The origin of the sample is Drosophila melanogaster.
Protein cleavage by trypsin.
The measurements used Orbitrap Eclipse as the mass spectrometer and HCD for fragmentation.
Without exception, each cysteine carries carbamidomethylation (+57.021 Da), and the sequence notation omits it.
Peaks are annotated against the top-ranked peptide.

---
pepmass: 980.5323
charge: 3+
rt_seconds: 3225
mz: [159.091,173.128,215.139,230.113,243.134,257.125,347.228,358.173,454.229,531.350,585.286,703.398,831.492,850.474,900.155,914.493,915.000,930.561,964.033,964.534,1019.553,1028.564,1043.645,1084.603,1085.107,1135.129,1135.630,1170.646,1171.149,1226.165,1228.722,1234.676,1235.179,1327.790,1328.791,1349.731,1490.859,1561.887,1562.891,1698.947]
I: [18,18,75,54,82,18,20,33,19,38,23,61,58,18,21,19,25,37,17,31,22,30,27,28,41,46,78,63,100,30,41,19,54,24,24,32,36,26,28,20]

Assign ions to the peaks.
347.23 [y3 +SLK], 531.35 [y5 +LA], 703.40 [y7 +GD], 831.49 [y8 +K], 930.56 [y9 +V], 1043.65 [y10 +L], 1228.72 [y12 +NA], 1327.79 [y13 +V], 1490.86 [y14 +Y], 1561.89 [y15 +A], 1698.95 [y16 +H], 914.49 [y17^2+ +E], 964.03 [y18^2+ +V], 1084.60 [y20^2+ +LQ], 1135.13 [y21^2+ +T], 1170.65 [y22^2+ +A], 1234.68 [y23^2+ +Q], 243.13 [b2 +LE], 1019.55 [y19-NH3^2+], 1226.17 [y23-NH3^2+], 454.23 [b4-H2O], 215.14 [a2], 230.11 [internal TQ], 257.13 [internal QQ], 358.17 [internal TQQ], 915.00 [y17^2+ M+1], 964.53 [y18^2+ M+1], 1085.11 [y20^2+ M+1], 1135.63 [y21^2+ M+1], 1171.15 [y22^2+ M+1], 1235.18 [y23^2+ M+1], 1328.79 [y13 M+1], 1562.89 [y15 M+1]

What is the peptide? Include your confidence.
LETQQATLQVEHAYVNALVKGDLASLK (99%)

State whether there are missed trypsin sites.
The sequence shows 1: after K20.

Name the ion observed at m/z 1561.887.
That peak, m/z 1561.887, is y15: the last 15 residues (AYVNALVKGDLASLK), charge 1+.

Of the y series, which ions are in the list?
y3, y5, y7, y8, y9, y10, y12, y13, y14, y15, y16, y17, y18, y20, y21, y22 and y23.